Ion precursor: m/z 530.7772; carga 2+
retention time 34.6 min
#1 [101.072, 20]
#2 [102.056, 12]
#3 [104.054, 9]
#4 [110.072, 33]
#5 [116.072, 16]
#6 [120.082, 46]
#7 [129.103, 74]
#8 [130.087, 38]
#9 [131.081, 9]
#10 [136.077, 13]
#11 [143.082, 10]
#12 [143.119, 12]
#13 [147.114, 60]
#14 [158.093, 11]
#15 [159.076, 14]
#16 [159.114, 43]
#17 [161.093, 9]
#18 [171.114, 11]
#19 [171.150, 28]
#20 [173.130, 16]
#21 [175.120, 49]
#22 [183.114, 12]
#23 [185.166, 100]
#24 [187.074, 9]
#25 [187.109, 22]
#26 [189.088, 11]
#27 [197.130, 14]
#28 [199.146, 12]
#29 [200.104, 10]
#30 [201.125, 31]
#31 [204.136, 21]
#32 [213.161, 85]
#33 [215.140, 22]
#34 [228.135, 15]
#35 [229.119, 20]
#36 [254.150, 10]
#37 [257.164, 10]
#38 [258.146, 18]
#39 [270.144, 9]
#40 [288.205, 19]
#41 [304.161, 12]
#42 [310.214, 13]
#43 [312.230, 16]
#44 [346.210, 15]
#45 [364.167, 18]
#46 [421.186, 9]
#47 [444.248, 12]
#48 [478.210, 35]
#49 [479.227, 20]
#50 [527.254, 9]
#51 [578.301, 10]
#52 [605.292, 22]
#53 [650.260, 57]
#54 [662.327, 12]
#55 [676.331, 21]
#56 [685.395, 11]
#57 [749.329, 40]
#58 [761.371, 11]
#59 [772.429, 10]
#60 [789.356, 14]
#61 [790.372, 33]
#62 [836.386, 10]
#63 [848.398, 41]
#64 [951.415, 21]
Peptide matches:
#1 IVVVGDGGC[Carbamidomethyl]GK, probability 99%
PTMs: carbamidomethylation on C9
Calculated monoisotopic mass: 1059.5383 Da
Error: +1.5 ppm
Share of listed intensity explained: 43%
Backbone bonds with an ion: 8 of 10
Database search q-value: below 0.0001
From protein: Rho family GTPase (CRL1, Q5A904)
Residues: 78-88
Organism: Candida albicans
Precursor neutral mass: 1059.540 Da
Explained peaks: 129.103 [y1-18], 130.087 [y1-17], 147.114 [y1], 185.166 [a2], 187.109 [y2-17], 204.136 [y2], 213.161 [b2], 312.230 [b3], 364.167 [y3], 421.186 [y4], 478.210 [y5], 650.260 [y7], 749.329 [y8], 848.398 [y9]

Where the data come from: Organism of origin: Candida albicans. Recorded for this sample: material: isolated mitochondria; extract: FASP trypsin digest. Digestion of the proteins employed trypsin. How were the spectra acquired? On LTQ Orbitrap Elite, using HCD.